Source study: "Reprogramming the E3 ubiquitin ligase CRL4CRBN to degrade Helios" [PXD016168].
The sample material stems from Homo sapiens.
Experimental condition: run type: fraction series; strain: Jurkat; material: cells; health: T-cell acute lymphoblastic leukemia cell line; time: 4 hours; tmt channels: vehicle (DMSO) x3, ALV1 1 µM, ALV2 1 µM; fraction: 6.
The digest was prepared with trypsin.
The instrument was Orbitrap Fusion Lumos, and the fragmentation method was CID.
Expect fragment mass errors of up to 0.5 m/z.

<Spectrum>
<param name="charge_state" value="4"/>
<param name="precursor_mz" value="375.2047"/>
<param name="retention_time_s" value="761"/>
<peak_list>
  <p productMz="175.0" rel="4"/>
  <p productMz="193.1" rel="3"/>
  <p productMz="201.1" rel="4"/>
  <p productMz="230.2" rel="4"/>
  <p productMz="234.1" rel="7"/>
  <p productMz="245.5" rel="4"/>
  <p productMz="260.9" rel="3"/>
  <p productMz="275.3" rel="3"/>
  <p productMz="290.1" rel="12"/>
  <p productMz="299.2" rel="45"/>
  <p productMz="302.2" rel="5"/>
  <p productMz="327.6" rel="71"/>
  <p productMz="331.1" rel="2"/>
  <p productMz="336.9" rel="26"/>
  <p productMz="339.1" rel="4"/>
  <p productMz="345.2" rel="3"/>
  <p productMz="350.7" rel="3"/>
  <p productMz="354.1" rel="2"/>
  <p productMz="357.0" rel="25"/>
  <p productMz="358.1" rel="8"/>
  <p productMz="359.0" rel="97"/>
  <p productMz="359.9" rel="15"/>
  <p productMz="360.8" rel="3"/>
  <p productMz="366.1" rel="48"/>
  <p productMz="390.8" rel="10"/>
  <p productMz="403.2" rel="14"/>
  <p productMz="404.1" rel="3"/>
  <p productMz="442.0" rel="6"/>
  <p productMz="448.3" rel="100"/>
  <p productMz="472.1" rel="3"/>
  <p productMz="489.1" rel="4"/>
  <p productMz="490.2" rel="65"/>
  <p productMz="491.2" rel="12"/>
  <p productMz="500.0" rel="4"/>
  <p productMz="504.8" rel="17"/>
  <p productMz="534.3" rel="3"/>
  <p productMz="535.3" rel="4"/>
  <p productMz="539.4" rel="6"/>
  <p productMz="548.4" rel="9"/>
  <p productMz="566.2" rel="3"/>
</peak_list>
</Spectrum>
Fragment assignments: 175.0 = y1, 290.1 = y2, 403.2 = y3, 490.2 = y4, 302.2 = y5++, 390.8 = b4++, 448.3 = b5++, 299.2 = b5+++, 504.8 = b6++, 336.9 = b6+++, 366.1 = b7+++, 404.1 = y3 M+1, 491.2 = y4 M+1
Match: (tmt)-RQEHDISLDR
Probability correct: 0.99
Mods: a TMT 6/10/11-plex tag on the N-terminus
Chemical formula: C59[13C]4H105N20[15N]O21
Theoretical neutral mass: 1496.7898 Da
Error: -0.1 ppm
Matched intensity: 54%
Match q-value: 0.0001
Species: Homo sapiens
Measured neutral mass: 1496.790 Da
Order not fixed by the main ion series: R1-H4